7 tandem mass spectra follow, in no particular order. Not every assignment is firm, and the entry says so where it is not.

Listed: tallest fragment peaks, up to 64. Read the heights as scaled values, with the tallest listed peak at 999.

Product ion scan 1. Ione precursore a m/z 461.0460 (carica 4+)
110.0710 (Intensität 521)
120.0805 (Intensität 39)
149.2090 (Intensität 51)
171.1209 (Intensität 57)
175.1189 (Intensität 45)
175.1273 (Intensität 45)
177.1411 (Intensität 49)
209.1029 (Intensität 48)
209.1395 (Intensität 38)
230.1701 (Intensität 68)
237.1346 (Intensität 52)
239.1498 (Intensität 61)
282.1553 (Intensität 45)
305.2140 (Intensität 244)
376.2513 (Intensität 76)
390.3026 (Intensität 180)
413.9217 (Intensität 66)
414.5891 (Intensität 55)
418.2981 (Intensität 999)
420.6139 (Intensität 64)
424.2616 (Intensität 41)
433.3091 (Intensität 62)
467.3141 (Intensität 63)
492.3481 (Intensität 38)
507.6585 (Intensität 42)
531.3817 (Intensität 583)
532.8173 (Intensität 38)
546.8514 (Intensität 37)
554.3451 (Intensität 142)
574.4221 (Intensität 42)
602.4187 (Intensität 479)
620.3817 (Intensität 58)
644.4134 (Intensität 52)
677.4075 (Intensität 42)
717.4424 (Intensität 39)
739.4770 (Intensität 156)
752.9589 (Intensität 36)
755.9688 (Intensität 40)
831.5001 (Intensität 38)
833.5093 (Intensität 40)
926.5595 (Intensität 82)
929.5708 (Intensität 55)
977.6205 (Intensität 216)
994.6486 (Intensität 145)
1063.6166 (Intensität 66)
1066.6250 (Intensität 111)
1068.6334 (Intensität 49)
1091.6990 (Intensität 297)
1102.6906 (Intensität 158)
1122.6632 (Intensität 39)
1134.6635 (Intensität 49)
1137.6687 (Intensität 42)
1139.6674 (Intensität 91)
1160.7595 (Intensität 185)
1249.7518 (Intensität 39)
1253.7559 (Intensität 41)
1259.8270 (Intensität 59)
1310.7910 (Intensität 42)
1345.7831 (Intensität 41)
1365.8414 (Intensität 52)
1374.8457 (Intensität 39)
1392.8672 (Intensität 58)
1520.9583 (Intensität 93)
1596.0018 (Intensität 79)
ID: none found

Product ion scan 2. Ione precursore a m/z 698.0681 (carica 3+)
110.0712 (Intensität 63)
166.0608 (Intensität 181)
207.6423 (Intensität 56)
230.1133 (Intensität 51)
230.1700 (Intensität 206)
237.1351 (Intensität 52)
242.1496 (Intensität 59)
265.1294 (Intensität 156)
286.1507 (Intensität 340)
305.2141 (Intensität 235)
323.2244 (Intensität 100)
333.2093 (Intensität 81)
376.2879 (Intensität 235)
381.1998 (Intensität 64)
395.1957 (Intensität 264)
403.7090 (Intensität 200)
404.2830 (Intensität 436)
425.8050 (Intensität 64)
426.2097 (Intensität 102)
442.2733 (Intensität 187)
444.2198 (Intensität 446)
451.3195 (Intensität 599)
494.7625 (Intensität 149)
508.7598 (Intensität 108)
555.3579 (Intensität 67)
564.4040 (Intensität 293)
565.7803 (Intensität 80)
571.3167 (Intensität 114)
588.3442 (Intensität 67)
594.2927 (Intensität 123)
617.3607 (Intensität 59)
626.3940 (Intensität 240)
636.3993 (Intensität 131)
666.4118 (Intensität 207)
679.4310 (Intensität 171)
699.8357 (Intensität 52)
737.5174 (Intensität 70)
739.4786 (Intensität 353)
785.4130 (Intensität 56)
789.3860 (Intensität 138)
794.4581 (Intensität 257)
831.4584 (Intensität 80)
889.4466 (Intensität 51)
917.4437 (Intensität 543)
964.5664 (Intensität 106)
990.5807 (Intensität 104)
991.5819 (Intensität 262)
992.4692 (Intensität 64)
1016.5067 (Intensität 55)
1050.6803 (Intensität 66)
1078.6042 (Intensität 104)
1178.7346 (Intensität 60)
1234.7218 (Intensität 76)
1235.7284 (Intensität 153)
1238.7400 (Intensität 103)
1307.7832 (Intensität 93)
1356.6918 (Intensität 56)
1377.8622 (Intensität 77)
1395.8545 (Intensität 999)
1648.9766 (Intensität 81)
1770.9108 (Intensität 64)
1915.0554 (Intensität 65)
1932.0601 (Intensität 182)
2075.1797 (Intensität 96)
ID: [TMTpro]-K[TMTpro]IAEQELLDASE[Dehydrated]R (confidence 35%) or [TMTpro]-K[TMTpro]IAEQELLDAS[Dehydrated]ER (confidence 5%) or something else (confidence 60%)
Peak labels for the first candidate: y4+ 444.2198 | y2+ 286.1507 | cleaved tag 305.2141 | y4-H2O+ 426.2097 | b6+ 1307.7832 | b9+ 1648.9766 | b1+ 737.5174 | b4+ 1050.6803 | b2++ 425.8050 | b5+ 1178.7346 | y7+ 785.4130

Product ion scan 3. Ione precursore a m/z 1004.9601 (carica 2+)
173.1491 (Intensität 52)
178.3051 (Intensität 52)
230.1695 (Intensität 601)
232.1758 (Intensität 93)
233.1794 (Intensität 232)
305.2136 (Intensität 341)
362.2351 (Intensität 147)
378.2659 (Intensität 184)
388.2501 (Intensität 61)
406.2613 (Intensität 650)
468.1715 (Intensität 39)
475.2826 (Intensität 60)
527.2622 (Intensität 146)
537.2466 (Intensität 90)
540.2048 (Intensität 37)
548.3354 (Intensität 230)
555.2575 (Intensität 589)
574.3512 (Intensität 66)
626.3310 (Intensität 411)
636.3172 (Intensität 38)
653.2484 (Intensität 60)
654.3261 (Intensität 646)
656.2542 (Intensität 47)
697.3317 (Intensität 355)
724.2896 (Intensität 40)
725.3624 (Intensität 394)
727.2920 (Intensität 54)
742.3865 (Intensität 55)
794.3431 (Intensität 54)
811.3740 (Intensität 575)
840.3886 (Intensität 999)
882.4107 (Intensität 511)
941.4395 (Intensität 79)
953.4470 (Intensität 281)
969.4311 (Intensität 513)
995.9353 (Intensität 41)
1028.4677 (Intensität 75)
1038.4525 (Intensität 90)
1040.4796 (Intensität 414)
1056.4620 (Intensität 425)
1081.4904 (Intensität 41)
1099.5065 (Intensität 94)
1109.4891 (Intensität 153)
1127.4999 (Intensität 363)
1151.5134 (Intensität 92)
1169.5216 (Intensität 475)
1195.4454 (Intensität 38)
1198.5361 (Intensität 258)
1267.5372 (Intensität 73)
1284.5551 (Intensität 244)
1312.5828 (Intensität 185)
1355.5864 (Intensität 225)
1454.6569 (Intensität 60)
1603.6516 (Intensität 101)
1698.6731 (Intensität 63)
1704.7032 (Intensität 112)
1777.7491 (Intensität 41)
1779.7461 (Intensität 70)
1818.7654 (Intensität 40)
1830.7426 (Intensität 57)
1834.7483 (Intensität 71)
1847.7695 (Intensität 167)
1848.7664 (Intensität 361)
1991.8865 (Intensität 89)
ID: [+304.2071]-TC[+45.9877]VADESAANC[+45.9877]D[-18.0106]K[+304.2071] (confidence 40%) or something else (confidence 60%)
Peak labels: b5+ 840.3886 | b1+ 406.2613 | b3+ 654.3261 | b2+ 555.2575 | y4+ 811.3740 | b6+ 969.4311 | y5+ 882.4107 | y8+ 1169.5216 | b7+ 1056.4620 | y7+ 1040.4796 | a3+ 626.3310 | b4+ 725.3624 | b8+ 1127.4999 | y3+ 697.3317 | cleaved tag 305.2136 | y6+ 953.4470 | b9+ 1198.5361 | y9+ 1284.5551 | y2+ 548.3354 | y10+ 1355.5864 | b10+ 1312.5828 | a1+ 378.2659 | b8-H2O+ 1109.4891 | a2+ 527.2622 | y12+ 1603.6516 | a8+ 1099.5065 | y8-H2O+ 1151.5134 | b2-H2O+ 537.2466 | b7-H2O+ 1038.4525 | a6+ 941.4395 | a7+ 1028.4677 | y11+ 1454.6569 | y4-NH3+ 794.3431 | b3-H2O+ 636.3172

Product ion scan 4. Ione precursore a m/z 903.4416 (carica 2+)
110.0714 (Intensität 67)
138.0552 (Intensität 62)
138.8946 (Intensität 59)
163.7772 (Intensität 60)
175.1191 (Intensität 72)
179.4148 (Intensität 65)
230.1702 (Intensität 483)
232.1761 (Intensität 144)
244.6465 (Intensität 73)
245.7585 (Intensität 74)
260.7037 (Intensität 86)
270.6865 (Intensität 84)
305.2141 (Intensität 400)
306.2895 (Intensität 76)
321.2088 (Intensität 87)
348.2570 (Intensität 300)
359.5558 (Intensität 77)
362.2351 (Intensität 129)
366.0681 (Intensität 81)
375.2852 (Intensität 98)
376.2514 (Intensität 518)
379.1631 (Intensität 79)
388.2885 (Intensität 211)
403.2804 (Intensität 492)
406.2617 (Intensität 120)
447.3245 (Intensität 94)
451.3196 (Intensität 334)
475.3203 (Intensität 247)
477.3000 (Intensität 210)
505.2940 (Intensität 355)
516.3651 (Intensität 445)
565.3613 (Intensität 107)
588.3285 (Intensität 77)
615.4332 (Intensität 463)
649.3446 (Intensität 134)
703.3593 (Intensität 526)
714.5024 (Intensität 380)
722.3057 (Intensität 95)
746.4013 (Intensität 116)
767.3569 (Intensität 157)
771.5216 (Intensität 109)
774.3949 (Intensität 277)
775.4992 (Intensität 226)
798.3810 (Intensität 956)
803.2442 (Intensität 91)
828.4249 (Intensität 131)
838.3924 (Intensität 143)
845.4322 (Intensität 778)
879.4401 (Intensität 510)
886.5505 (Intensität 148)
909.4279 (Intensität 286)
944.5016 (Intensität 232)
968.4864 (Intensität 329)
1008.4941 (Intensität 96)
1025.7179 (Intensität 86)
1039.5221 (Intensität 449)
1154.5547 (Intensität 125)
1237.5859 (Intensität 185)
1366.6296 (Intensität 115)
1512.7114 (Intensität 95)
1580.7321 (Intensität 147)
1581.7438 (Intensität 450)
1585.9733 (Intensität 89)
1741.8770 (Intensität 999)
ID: [+304.2071]-AEM[+15.9949]DAAVE[-18.0106]SC[+45.9877]K[+304.2071] (confidence 20%) or [+304.2071]-AEM[+15.9949]DAAVES[-18.0106]C[+45.9877]K[+304.2071] (confidence 15%) or something else (confidence 65%)
Peak labels for the first candidate: y4+ 798.3810 | b6-CH4SO+ 845.4322 | b4-CH4SO+ 703.3593 | b1+ 376.2514 | y5-H2O+ 879.4401 | y7+ 1039.5221 | cleaved tag 305.2141 | b2+ 505.2940 | y1+ 451.3196 | y6+ 968.4864 | a1+ 348.2570 | b6+ 909.4279 | b5-CH4SO+ 774.3949 | b7-CH4SO+ 944.5016 | a2+ 477.3000 | y9-CH4SO+ 1237.5859 | b4+ 767.3569 | b5+ 838.3924 | y8+ 1154.5547 | y10-CH4SO+ 1366.6296 | b7+ 1008.4941 | b3-CH4SO+ 588.3285

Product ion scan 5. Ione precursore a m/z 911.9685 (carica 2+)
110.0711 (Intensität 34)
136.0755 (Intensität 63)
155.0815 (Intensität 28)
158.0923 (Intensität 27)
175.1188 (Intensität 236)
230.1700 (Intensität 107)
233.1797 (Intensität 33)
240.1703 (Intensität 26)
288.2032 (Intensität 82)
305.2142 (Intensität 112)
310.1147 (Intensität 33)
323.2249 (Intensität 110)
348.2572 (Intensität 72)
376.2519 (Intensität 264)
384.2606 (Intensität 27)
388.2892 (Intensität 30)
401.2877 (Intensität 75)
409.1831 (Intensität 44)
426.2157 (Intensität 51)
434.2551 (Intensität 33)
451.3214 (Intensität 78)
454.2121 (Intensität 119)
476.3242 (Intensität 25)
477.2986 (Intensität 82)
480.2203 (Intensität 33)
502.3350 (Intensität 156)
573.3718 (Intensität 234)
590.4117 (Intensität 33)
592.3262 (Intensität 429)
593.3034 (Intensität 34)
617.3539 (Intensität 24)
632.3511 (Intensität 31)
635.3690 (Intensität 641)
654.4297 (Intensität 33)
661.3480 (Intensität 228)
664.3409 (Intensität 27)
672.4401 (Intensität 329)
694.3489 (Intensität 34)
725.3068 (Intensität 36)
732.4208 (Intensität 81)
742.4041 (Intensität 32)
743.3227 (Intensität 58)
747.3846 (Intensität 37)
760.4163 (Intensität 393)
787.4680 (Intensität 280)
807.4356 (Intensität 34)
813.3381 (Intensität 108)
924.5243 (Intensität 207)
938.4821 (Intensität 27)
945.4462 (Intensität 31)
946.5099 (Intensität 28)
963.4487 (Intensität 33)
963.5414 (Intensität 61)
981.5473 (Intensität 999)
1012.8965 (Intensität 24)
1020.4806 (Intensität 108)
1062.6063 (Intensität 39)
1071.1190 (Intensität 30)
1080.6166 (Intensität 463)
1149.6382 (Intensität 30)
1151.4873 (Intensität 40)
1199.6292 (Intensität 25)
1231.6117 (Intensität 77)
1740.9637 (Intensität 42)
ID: [+304.2071]-ATDC[+47.9847]VGHDVATLLR (confidence 40%) or something else (confidence 60%)
Peak labels: y9+ 981.5473 | y10+ 1080.6166 | b3+ 592.3262 | y6+ 672.4401 | y7+ 787.4680 | b1+ 376.2519 | y1+ 175.1188 | y5+ 573.3718 | y8+ 924.5243 | y4+ 502.3350 | cleaved tag 305.2142 | y2+ 288.2032 | b2+ 477.2986 | y11+ 1231.6117 | y3+ 401.2877 | a1+ 348.2572 | y9-H2O+ 963.5414 | b4+ 743.3227 | VGHD internal 409.1831 | b8+ 1151.4873 | y10-H2O+ 1062.6063 | b4-H2O+ 725.3068 | H immonium 110.0711 | y6-H2O+ 654.4297 | GHD internal 310.1147 | y3-NH3+ 384.2606 | y1-NH3+ 158.0923

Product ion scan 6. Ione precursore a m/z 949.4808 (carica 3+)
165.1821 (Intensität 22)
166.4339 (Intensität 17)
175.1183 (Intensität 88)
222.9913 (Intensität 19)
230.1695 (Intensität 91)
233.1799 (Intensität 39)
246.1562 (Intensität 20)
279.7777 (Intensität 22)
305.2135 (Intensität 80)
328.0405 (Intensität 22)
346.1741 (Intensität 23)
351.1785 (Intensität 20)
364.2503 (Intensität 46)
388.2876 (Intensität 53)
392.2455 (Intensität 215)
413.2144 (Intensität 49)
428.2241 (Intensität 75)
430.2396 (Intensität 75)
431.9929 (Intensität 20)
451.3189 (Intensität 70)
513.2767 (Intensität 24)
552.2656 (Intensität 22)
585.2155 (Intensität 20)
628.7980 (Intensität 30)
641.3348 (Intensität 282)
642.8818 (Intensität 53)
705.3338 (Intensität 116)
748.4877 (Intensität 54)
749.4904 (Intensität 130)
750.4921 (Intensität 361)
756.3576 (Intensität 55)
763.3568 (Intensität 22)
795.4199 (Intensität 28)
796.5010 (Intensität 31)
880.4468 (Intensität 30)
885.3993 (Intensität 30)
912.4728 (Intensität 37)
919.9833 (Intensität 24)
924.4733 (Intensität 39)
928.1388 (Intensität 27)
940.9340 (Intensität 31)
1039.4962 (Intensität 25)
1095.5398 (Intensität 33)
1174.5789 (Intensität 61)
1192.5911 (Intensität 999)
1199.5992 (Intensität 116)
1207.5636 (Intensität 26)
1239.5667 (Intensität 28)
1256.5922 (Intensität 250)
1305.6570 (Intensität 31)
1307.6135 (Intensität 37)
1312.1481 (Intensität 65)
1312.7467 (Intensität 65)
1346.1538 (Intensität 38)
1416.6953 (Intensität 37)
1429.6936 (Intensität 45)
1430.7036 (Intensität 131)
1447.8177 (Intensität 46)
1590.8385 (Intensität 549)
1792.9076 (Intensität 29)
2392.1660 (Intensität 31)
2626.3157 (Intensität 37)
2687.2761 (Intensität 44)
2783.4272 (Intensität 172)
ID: [TMTpro]-SPW[Trp->Kynurenin]SNK[TMTpro]YDPPLEDGAM[Oxidation]PSAR (confidence 35%) or something else (confidence 65%)
Peak labels: y12-CH4SO+ 1192.5911 | b8+ 1590.8385 | y7-CH4SO+ 641.3348 | y12+ 1256.5922 | b1+ 392.2455 | y7+ 705.3338 | y1+ 175.1183 | cleaved tag 305.2135 | y4+ 430.2396 | b6+ 1312.7467 | y8-CH4SO+ 756.3576 | y4-NH3+ 413.2144 | a1+ 364.2503 | y13-CH4SO+ 1307.6135 | y11-CH4SO+ 1095.5398 | y9-CH4SO+ 885.3993 | b5+ 880.4468 | y12++ 628.7980 | y12-NH3+ 1239.5667 | y5-CH4SO+ 513.2767 | PPLED internal 552.2656 | y2+ 246.1562

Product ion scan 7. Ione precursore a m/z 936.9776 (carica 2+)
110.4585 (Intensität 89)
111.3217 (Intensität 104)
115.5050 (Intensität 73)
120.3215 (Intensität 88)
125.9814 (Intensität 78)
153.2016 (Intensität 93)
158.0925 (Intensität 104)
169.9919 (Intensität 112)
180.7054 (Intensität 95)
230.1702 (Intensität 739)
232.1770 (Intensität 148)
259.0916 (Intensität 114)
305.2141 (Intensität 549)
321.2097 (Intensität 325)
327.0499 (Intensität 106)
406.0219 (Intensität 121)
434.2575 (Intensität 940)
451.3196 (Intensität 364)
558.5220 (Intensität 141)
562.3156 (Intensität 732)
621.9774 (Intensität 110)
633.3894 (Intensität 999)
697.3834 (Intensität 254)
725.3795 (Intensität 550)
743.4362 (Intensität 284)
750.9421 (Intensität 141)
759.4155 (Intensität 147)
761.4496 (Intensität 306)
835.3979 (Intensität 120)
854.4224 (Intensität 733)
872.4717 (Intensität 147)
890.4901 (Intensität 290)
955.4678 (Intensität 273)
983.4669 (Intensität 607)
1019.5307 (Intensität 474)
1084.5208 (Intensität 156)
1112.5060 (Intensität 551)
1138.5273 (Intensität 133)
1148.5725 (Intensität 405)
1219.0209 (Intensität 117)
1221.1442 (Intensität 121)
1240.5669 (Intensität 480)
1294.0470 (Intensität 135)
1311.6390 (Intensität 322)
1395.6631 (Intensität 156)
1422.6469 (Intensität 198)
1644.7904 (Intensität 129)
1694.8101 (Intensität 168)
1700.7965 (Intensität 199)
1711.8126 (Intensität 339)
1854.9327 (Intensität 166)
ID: [TMTpro]-EQYEEEQE[Dehydrated]AK[TMTpro] (confidence 90%)
Error: +0.4 ppm; Residues whose order the peaks leave open: E8-A9
Peak labels: y3+ 633.3894 | b1+ 434.2575 | b4+ 854.4224 | b2+ 562.3156 | b5+ 983.4669 | b6+ 1112.5060 | b3+ 725.3795 | cleaved tag 305.2141 | b7+ 1240.5669 | y6+ 1019.5307 | y7+ 1148.5725 | y1+ 451.3196 | y8+ 1311.6390 | y4+ 761.4496 | y5+ 890.4901 | y4-H2O+ 743.4362 | a5+ 955.4678 | a3+ 697.3834 | b9+ 1422.6469 | y5-H2O+ 872.4717 | EE internal 259.0916

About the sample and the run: Organism of origin: Mus musculus. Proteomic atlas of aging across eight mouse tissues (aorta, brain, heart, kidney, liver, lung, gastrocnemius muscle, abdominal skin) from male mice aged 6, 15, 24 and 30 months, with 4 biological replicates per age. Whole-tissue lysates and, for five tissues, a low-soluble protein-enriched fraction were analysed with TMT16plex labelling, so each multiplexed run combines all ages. Protease used: trypsin. The data come from Orbitrap Fusion Lumos.